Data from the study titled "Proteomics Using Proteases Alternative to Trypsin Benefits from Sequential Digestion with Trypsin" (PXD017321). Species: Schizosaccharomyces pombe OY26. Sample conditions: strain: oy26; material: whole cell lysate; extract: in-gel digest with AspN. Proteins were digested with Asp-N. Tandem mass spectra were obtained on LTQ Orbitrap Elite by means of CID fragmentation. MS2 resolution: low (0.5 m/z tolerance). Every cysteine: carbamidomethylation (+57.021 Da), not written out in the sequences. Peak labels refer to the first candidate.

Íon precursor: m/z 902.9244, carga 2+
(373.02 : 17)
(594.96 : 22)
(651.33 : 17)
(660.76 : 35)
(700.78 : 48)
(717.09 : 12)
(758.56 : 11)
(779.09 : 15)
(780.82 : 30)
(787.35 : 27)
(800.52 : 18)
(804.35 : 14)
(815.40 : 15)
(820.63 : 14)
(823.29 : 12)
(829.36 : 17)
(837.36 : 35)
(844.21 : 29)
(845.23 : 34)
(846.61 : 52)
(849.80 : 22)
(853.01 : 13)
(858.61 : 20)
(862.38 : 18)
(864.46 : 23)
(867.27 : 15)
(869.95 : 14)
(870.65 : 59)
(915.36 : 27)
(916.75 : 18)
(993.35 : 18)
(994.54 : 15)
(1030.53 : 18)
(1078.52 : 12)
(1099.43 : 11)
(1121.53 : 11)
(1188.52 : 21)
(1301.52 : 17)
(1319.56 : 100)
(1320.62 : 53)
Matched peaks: {"862.38": "y8", "993.35": "y9 +M", "1121.53": "y10 +K", "1319.56": "y12 +PT", "660.76": "y12++", "717.09": "y13++ +L", "780.82": "y15++ +AG", "373.02": "b4", "1099.43": "b10", "700.78": "b13++ +GED", "837.36": "b16++ +GSE", "1301.52": "y12-H2O", "845.23": "y16++ or y8-NH3", "1320.62": "y12 isotope"}
Shortlist:
#1 DEAGLPTKMRGEDGSEI (confidence 99%)
Modified residues: none
Theoretical neutral mass: 1803.8309 Da
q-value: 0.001
Neutral mass: 1803.834 Da
Residues the ladder does not order: D1-E2, A3-G4, P6-T7, G11-D13, G14-E16